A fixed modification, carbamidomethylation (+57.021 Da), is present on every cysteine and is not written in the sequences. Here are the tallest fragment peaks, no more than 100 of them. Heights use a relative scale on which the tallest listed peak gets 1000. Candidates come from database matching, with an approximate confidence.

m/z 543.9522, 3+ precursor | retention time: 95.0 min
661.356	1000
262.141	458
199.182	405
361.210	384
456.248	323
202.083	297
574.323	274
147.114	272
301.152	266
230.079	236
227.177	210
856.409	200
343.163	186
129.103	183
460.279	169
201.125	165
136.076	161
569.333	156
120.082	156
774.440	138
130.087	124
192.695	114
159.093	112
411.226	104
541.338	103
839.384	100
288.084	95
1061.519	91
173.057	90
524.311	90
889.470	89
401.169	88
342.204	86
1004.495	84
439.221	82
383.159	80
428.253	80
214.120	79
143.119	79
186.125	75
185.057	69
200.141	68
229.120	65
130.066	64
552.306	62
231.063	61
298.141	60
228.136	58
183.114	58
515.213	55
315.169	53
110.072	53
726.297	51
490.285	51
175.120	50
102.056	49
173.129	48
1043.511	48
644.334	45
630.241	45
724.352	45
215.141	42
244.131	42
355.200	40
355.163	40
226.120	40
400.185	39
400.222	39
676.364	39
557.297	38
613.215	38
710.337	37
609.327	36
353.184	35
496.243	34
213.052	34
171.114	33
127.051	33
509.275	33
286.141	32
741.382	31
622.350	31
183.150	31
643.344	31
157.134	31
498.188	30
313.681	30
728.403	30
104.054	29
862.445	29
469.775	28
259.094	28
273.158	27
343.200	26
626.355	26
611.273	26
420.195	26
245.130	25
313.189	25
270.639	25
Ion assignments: 147.114 y1 +K, 262.141 y2 +D, 361.210 y3 +V, 460.279 y4 +V, 574.323 y5 +N, 661.356 y6 +S, 774.440 y7 +L, 889.470 y8 +D, 1004.495 y9 +N(deam), 1061.519 y10 +G, 227.177 b2 +LL, 342.204 b3 +D, 456.248 b4 +N, 569.333 b5 +L, 626.355 b6 +G, 741.382 b7 +N(deam), 856.409 b8 +D, 129.103 y1-H2O, 130.087 y1-NH3, 244.131 y2-H2O, 343.200 y3-H2O, 557.297 y5-NH3, 643.344 y6-H2O, 644.334 y6-NH3, 1043.511 y10-H2O, 439.221 b4-NH3, 552.306 b5-NH3, 609.327 b6-NH3, 724.352 b7-NH3, 839.384 b8-NH3, 199.182 a2, 428.253 a4, 541.338 a5, 143.119 int(LG-CO), 171.114 int(LG), 173.057 int(GN(deam)), 173.129 int(LS-CO), 183.114 int(LS-H2O), 186.125 int(NV-CO), 200.141 int(NL-CO), 201.125 int(LS), 202.083 int(SN), 214.120 int(NV), 228.136 int(NL), 229.120 int(LD), 230.079 int(DN), 231.063 int(N(deam)D), 286.141 int(LGN(deam)), 288.084 int(GN(deam)D), 301.152 int(SNV), 313.189 int(NVV), 315.169 int(LSN), 343.163 int(LDN), 400.185 int(DNLG), 400.222 int(SNVV), 401.169 int(LGN(deam)D)
Top candidate: LLDNLGN(deam)DLSNVVDK [very strong, 99%]
Theoretical neutral mass: 1628.8257 Da
Error: +5.5 ppm
Share of listed intensity explained: 77%
Cleavages seen: 13 of 14
Protein: BPI fold-containing family A member 2 (BPIFA2, Q96DR5)
Residues: 21-35
Residues whose order the peaks leave open: none

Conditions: Species of origin: Homo sapiens. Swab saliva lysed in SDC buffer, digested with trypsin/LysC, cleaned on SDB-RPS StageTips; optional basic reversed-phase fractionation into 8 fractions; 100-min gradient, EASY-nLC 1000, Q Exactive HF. Sample details: material: saliva; clinical group: healthy. Fragment ions were generated by HCD.